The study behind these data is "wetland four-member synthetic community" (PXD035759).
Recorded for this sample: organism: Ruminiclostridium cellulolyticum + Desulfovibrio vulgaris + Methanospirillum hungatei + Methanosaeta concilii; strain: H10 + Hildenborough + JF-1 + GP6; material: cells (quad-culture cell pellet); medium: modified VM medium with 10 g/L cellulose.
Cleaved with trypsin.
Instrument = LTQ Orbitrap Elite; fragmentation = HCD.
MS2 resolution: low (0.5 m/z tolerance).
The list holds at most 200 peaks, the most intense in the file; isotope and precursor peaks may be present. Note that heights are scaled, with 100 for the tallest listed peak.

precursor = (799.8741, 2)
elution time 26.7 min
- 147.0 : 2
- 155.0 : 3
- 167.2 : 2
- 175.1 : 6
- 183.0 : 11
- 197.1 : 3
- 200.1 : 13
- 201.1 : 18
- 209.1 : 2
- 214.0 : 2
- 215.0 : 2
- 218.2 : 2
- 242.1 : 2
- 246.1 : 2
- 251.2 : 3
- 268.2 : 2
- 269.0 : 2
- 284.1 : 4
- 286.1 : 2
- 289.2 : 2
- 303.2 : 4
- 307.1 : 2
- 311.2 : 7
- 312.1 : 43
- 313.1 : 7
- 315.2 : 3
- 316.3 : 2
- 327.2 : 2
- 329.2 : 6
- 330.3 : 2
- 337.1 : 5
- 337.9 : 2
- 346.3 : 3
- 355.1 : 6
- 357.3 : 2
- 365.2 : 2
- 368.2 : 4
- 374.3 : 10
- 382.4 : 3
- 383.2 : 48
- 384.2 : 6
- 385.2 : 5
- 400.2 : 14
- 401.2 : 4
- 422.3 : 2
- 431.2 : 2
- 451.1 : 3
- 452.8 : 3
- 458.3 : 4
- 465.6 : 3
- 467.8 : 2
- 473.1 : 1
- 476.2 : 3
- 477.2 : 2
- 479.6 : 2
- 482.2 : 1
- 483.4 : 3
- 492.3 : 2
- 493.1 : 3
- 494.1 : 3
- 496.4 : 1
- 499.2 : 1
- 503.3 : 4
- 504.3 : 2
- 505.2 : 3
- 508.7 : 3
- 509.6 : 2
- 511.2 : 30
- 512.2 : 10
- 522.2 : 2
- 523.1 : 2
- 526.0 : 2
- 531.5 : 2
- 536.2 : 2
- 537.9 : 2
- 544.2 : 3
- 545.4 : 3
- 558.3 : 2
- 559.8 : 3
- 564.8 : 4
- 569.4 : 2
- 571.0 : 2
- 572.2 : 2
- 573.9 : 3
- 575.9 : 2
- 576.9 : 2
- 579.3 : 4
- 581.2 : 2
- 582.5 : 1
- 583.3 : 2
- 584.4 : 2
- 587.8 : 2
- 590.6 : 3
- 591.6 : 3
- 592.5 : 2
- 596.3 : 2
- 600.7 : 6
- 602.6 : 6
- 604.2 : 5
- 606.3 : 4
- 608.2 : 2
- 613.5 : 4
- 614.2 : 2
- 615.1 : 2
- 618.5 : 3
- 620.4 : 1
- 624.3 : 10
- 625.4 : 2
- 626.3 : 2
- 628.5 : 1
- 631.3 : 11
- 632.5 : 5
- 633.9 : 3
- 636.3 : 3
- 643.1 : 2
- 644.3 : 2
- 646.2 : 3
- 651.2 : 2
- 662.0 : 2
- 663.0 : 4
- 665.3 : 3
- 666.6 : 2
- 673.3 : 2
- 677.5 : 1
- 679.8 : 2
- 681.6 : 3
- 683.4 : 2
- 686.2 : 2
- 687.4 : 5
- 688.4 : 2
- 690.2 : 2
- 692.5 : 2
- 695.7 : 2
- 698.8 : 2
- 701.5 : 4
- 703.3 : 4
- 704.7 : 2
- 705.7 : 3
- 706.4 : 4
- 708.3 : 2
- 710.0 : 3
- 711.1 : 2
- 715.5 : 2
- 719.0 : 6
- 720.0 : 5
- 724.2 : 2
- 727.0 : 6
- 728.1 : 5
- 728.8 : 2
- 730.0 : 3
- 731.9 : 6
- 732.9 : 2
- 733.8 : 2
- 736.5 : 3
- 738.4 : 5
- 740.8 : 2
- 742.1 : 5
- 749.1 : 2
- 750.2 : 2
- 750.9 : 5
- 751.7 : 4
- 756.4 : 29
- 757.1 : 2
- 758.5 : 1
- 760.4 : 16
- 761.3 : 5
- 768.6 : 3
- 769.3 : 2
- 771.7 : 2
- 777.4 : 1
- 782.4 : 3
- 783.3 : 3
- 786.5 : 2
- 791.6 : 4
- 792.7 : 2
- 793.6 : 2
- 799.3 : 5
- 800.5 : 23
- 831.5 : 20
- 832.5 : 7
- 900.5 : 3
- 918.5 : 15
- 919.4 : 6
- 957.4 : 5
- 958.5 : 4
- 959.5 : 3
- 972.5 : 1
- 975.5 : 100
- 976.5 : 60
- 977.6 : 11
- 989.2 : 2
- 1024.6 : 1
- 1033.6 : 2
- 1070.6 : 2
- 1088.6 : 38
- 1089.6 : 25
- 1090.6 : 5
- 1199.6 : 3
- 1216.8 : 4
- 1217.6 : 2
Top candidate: (pyro)-QAEAQIGSAEQEAQR
Certainty: 99%
Molecular formula: C64H103N21O27; Precursor error: +0.3 ppm; Intensity explained: 48%; Cleavages seen: 13 of 14; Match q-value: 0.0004; Protein match: Ribonuclease Y (rny, B8I762); Protein's organism: Ruminiclostridium cellulolyticum; Observed mass: 1597.734 Da; Residues the ladder does not order: Q1-A2
Explained peaks: 175.1 [y1]; 183.0 [b2]; 303.2 [y2]; 312.1 [b3]; 355.1 [a4]; 365.2 [b4-H2O]; 374.3 [y3]; 383.2 [b4]; 384.2 [b4+i]; 503.3 [y4]; 511.2 [b5]; 512.2 [b5+i]; 624.3 [b6]; 625.4 [b6+i]; 631.3 [y5]; 632.5 [y5+i]; 760.4 [y6]; 761.3 [y6+i]; 831.5 [y7]; 832.5 [y7+i]; 918.5 [y8]; 919.4 [y8+i]; 957.4 [y9-H2O]; 975.5 [y9]; 976.5 [y9+i]; 1088.6 [y10]; 1089.6 [y10+i]; 1199.6 [y11-NH3]